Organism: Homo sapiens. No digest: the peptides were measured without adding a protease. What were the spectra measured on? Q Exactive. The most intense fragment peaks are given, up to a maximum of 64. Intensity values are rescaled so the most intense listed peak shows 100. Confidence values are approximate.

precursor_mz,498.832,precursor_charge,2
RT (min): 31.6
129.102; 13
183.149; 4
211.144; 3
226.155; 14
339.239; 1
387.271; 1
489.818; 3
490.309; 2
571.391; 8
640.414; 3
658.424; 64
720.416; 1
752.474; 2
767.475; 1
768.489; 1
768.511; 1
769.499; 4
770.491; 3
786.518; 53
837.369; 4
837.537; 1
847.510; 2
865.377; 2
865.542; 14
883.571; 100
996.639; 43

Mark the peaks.
m/z 387.271: y3 +RVI
m/z 571.391: y5 +AI
m/z 658.424: y6 +S
m/z 786.518: y7 +K
m/z 883.571: y8 +P
m/z 211.144: b2 +IP
m/z 339.239: b3 +K
m/z 640.414: y6-H2O
m/z 768.511: y7-H2O
m/z 183.149: a2
m/z 226.155: internal PK

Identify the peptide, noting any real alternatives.
IPKSAIRVI
Confidence in the match: 99%

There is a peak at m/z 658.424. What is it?
It is y6 at m/z 658.424: the last 6 residues (SAIRVI), charge 1+.

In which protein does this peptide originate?
DnaJ homolog subfamily C member 13 (DNAJC13, O75165), residues 2065 to 2073.

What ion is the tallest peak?
m/z 883.571, ion y8, the last 8 residues (PKSAIRVI), charge 1+.

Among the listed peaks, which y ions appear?
y3, y5, y6, y7 and y8.